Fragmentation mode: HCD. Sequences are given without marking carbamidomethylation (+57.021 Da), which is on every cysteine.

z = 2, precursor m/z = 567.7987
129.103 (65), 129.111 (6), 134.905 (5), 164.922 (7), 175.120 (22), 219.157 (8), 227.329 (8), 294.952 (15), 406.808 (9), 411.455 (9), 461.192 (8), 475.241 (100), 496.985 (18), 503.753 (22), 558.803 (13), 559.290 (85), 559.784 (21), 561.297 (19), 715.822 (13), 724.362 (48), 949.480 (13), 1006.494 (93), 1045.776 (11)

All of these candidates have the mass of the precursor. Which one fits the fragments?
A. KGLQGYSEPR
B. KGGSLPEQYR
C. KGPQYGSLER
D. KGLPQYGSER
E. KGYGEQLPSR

C; KGPQYGSLER. In terms of matched b and y ions, the counts are 5 for A, 5 for B, 7 for C, 5 for D and 5 for E.

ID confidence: secure
Ion assignments: 175.120 = y1, 561.297 = y5, 724.362 = y6, 949.480 = y8, 475.241 = y8++, 1006.494 = y9, 503.753 = y9++, 558.803 = prec-H2O++, 559.290 = prec-NH3++